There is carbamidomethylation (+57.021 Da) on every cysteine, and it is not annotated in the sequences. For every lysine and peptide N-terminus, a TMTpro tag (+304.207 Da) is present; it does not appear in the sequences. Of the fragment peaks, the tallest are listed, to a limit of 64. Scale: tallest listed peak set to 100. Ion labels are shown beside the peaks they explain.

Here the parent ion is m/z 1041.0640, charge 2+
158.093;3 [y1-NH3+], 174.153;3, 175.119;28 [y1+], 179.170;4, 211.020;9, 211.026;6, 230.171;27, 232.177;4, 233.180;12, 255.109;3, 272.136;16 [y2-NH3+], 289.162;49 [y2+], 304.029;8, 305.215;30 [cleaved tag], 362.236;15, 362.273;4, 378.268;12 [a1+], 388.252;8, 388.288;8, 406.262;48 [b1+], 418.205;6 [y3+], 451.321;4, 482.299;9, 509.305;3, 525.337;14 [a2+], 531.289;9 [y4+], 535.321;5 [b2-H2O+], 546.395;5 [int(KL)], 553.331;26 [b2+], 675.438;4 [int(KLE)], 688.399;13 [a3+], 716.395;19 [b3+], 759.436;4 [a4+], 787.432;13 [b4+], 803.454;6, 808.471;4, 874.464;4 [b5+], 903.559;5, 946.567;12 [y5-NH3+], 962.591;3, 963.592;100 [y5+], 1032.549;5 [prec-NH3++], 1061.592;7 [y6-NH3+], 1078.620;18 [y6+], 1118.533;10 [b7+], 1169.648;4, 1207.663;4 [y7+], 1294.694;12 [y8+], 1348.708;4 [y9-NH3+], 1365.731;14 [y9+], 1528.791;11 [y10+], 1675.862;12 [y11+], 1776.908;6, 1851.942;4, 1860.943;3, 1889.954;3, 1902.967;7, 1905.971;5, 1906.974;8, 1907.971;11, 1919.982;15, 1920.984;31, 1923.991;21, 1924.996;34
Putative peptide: TFYASEDKLENR
Certainty: 0.99
Modifications: only the fixed ones | Precursor mass error: +2.3 ppm | Bond coverage: 11 of 11 | Precursor neutral mass: 2080.113 Da

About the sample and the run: Sample: Rattus norvegicus. Conditions of this sample: strain: Wistar (RjHan:WI), male; material: liver; fraction: 1. Proteins were digested with trypsin. Data were collected with HCD fragmentation on Q Exactive HF.